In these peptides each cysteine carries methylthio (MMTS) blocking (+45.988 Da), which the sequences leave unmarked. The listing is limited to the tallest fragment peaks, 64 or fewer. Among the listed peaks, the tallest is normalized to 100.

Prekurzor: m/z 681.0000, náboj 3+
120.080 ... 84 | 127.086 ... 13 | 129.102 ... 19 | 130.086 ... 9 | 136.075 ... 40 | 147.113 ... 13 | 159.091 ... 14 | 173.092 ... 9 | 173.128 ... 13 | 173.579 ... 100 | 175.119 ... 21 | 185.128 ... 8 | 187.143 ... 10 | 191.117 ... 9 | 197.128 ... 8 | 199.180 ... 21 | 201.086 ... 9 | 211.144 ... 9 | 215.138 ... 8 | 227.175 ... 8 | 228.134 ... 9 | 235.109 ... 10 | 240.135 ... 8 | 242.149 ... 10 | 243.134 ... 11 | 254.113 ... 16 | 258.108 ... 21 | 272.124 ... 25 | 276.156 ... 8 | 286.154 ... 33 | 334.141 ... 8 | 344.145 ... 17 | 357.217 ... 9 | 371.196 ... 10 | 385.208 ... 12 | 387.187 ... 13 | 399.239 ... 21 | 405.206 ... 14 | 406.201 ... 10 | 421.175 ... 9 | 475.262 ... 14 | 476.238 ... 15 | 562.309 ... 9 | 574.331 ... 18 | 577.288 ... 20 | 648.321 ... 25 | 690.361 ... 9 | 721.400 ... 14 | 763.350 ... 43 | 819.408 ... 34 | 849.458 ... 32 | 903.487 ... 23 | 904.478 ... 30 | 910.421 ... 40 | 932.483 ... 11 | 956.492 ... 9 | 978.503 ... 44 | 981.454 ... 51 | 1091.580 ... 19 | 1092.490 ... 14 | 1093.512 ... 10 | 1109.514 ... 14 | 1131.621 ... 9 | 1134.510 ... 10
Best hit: VWLYQELQAFDATAEEK (confidence 99%)
Theoretical neutral mass: 2039.9840 Da; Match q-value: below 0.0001; Neutral mass: 2039.978 Da; Order not shown by the fragments: V1-W2
Annotation: 120.08 F immonium, 129.10 y1-H2O, 130.09 y1-NH3, 136.08 Y immonium, 147.11 y1, 159.09 W immonium, 173.09 int AT, 201.09 int AE, 215.14 int EL-CO, 242.15 int LQ, 243.13 int EL, 258.11 int QE, 276.16 y2, 286.15 b2, 334.14 int AFD, 371.20 int QEL, 387.19 y3-H2O, 399.24 b3, 405.21 y3, 421.18 int YQE, 476.24 y4, 562.31 b4, 577.29 y5, 648.32 y6, 690.36 b5, 763.35 y7, 819.41 b6, 910.42 y8, 932.48 b7, 981.45 y9, 1092.49 y10-NH3, 1109.51 y10

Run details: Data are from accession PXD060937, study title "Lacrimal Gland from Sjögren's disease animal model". Biological source: Mus musculus. Recorded for this sample: material: lacrimal gland; strain: BALB/c; health: healthy control; time: 38 weeks of age; extract: urea lysate, S-Trap tryptic digest. Digestion: trypsin. Fragmentation: HCD; instrument: Orbitrap Fusion ETD.